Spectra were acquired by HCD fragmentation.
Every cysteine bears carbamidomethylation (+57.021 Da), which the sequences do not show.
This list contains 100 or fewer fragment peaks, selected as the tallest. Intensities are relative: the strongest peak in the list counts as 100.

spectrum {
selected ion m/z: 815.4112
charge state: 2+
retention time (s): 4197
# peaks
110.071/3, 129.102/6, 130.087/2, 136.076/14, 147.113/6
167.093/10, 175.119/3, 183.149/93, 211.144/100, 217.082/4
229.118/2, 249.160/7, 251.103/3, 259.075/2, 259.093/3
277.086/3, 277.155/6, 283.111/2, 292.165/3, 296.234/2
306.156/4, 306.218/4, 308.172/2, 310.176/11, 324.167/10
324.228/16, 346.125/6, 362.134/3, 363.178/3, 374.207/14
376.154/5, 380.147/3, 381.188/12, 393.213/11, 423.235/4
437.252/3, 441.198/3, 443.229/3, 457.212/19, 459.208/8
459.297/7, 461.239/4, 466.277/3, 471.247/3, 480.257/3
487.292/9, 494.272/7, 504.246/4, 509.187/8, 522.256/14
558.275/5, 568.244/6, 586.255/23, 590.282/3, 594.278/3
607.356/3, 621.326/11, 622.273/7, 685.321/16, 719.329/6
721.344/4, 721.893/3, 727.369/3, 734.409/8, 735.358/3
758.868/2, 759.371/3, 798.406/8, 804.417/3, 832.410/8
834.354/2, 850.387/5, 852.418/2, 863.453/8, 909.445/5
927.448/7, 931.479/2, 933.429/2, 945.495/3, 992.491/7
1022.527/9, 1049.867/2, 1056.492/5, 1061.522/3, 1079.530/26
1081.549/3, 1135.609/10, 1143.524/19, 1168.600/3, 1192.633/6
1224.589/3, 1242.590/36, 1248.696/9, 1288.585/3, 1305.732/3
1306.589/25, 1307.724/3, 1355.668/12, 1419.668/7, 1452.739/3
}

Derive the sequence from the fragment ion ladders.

The precursor at m/z 815.4112, charge 2+, has a neutral mass of 1628.808 Da.

y ladder, starting at 19.018 for water plus a proton, read from the C-terminus:
y1 147.113: +128.095 = K
y2 310.176: +163.063 = Y
y3 457.212: +147.036 = M(+15.99)
y4 586.255: +129.043 = E
y5 685.321: +99.066 = V
y6 798.406: +113.085 = L/I
y7 927.448: +129.042 = E
y8 1056.492: +129.044 = E
y9 1143.524: +87.032 = S
y10 1306.589: +163.065 = Y
y11 1419.668: +113.079 = L/I
Interval from the last y ion to the full peptide (MH+): 210.15 = a gap that may be L/I + P (this step gives no order)

The b series goes from the N-terminus, and its starting value is a proton (1.007):
b2 211.144: +210.137 = a gap that may be L/I + P (this step gives no order)
b3 324.228: +113.084 = L/I
b4 487.292: +163.064 = Y
b(n) 832.410: +345.118 = a gap of unknown composition
b(n) 945.495: +113.085 = L/I

Putting the steps together: [210.137]LYSEELVEM(+15.99)YK. This is not a full sequence. Any L could be I.

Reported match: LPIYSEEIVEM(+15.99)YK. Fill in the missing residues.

Gap 210.137 -> LP (210.137)
The peptide's calculated mass is 1628.801 Da.

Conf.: 99%
Peak identities: 147.113 y1 | 310.176 y2 | 457.212 y3 | 586.255 y4 | 685.321 y5 | 798.406 y6 | 927.448 y7 | 1056.492 y8 | 1143.524 y9 | 1306.589 y10 | 1419.668 y11 | 758.868 y12 2+ | 211.144 b2 | 324.228 b3 | 487.292 b4 | 832.410 b7 | 945.495 b8 | 129.102 y1-H2O | 130.087 y1-NH3 | 292.165 y2-H2O | 393.213 y3-CH4SO | 522.256 y4-CH4SO | 568.244 y4-H2O | 621.326 y5-CH4SO | 734.409 y6-CH4SO | 863.453 y7-CH4SO | 909.445 y7-H2O | 992.491 y8-CH4SO | 1079.530 y9-CH4SO | 1242.590 y10-CH4SO | 1288.585 y10-H2O | 1355.668 y11-CH4SO | 306.218 b3-H2O | 183.149 a2 | 296.234 a3 | 459.297 a4 | 804.417 a7 | 217.082 internal SE | 229.118 internal VE | 249.160 internal IY-CO | 251.103 internal YS | 259.075 internal EM(+15.99)-H2O | 259.093 internal EE | 277.086 internal EM(+15.99) | 277.155 internal IY | 346.125 internal SEE | 362.134 internal YSE-H2O | 374.207 internal PIY | 376.154 internal VEM(+15.99) | 380.147 internal YSE | 459.208 internal SEEI | 461.239 internal PIYS | 471.247 internal EEIV | 509.187 internal YSEE | 590.282 internal PIYSE | 719.329 internal PIYSEE | 136.076 imm. Y | 759.371 y12 2+ isotope